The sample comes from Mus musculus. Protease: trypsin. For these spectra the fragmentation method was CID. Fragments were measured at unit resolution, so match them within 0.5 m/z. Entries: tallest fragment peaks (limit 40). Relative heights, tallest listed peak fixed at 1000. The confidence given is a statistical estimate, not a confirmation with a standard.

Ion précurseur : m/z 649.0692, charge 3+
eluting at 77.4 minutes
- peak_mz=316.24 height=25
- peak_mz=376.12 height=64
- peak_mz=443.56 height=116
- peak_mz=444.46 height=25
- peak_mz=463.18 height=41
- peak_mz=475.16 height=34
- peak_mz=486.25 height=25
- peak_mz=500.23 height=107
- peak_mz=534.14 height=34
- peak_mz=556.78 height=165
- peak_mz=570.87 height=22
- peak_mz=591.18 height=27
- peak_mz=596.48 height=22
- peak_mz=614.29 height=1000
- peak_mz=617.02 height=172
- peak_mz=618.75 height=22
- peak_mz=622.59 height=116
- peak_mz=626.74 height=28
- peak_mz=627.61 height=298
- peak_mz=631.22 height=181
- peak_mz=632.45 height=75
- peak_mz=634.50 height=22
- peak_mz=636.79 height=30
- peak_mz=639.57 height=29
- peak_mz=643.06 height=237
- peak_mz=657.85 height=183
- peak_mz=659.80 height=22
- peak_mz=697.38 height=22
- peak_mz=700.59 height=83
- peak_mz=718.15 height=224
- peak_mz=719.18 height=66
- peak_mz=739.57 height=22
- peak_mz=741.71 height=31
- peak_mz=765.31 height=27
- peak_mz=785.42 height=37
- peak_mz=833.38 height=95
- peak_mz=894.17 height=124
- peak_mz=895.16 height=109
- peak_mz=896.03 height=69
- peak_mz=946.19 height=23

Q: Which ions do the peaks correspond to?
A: [(376.12, "y1"), (463.18, "y2"), (534.14, "y3"), (631.22, "y4"), (316.24, "y4(2+)"), (718.15, "y5"), (833.38, "y6"), (443.56, "b4(2+)"), (500.23, "b5(2+)"), (556.78, "b6(2+)"), (614.29, "b7(2+)"), (657.85, "b8(2+)"), (741.71, "b10(2+)"), (785.42, "b11(2+)"), (643.06, "precursor-18(3+)"), (719.18, "y5 13C")]

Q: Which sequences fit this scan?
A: [TMT6plex]-GK[TMT6plex]IEILDSPASK[TMT6plex] - confident

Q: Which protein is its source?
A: NOP protein chaperone 1 (Nopchap1, Q9CX66), residues 170 to 181.

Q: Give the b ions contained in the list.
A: b4, b5, b6, b7, b8, b10 and b11.

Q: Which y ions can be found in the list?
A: y1, y2, y3, y4, y5 and y6.